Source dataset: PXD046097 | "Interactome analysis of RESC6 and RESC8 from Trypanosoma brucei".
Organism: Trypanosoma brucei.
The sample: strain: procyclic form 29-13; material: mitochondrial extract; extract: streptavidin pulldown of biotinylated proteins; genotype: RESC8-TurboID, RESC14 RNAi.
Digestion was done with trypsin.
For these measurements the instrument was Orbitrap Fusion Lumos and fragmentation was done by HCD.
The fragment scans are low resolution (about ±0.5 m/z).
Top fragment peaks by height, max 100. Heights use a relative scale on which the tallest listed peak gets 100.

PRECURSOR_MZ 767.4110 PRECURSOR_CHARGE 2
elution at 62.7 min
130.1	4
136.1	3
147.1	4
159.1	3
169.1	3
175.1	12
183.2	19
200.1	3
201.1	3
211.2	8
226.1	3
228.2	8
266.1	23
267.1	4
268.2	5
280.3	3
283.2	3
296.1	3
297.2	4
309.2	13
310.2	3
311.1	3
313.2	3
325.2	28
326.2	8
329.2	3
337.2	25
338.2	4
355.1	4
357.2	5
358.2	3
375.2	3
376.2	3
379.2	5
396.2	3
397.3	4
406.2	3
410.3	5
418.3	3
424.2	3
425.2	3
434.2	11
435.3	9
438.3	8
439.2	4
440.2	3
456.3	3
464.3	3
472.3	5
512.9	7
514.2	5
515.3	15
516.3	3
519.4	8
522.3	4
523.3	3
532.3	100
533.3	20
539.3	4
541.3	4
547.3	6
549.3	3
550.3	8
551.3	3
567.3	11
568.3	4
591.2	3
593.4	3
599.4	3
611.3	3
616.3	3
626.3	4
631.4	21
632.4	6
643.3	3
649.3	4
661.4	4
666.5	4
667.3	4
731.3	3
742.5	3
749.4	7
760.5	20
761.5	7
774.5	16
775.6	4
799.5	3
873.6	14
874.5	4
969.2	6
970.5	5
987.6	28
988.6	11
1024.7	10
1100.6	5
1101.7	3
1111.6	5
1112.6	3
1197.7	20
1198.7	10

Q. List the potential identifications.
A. (-17.03)-QGPAPLNLEVPPYR
Conf.: 0.99

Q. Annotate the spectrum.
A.
| m/z | ion |
|---|---|
| 136.1 | immonium Y |
| 169.1 | b2 |
| 175.1 | y1 |
| 266.1 | b3 |
| 309.2 | a4 |
| 337.2 | b4 |
| 338.2 | y2 |
| 406.2 | a5 |
| 418.3 | y3-NH3 |
| 434.2 | b5 |
| 435.3 | y3 |
| 515.3 | y4-NH3 |
| 516.3 | y4-NH3 M+1 |
| 519.4 | a6 |
| 532.3 | y4 |
| 533.3 | y4 M+1 |
| 547.3 | b6 |
| 631.4 | y5 |
| 632.4 | y5 M+1 |
| 643.3 | b7-H2O |
| 661.4 | b7 |
| 742.5 | y6-H2O |
| 760.5 | y6 |
| 761.5 | y6 M+1 |
| 774.5 | b8 |
| 775.6 | b8 M+1 |
| 873.6 | y7 |
| 874.5 | y7 M+1 |
| 970.5 | y8-NH3 |
| 987.6 | y8 |
| 988.6 | y8 M+1 |
| 1100.6 | y9 |
| 1101.7 | y9 M+1 |
| 1197.7 | y10 |
| 1198.7 | y10 M+1 |

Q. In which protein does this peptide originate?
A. Reiske iron-sulfur protein, mitochondrial (Tb09.211.4700, Q38D40), residues 272 to 285.

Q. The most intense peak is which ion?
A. Peak at m/z 532.3, assigned y4: the last 4 residues (PPYR), charge 1+.